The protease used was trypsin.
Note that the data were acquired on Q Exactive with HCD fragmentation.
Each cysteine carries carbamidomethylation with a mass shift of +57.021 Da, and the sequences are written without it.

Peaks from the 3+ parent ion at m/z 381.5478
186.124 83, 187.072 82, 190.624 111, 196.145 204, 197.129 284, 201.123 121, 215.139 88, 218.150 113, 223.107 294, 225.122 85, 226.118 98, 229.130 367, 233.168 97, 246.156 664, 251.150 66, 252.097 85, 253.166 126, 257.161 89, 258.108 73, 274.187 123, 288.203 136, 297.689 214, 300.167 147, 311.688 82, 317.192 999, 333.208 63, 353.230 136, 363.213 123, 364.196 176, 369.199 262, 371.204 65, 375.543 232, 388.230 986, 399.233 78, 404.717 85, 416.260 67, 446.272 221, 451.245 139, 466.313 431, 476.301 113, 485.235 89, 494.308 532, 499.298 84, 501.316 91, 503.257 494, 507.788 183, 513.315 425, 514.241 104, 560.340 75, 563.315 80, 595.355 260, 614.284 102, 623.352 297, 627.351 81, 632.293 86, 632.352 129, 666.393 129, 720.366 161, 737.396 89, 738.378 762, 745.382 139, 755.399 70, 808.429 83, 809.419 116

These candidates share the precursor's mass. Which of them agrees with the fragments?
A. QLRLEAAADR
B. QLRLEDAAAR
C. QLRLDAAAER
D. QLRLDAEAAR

Answer B: QLRLEDAAAR. Matches (b and y ions) = 5 for A, 9 for B, 4 for C and 6 for D.

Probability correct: 0.99
Fragment annotation: {"internal DA": 187.072, "b3-H2O^2": 190.624, "b2-NH3": 225.122, "y2-NH3": 229.130, "y2": 246.156, "internal DAA": 258.108, "y3-NH3": 300.167, "b5-H2O^2": 311.688, "y3": 317.192, "b6-H2O^2": 369.199, "y4-NH3": 371.204, "precursor-H2O^3": 375.543, "y4": 388.230, "internal RLE": 399.233, "b7-H2O^2": 404.717, "y8^2": 451.245, "b4-NH3": 494.308, "y5": 503.257, "y9^2": 507.788, "y6-H2O": 614.284, "b5-NH3": 623.352, "y6": 632.293, "b6-H2O": 737.396, "b6-NH3": 738.378, "y7": 745.382, "b6": 755.399, "b7-H2O": 808.429, "b7-NH3": 809.419}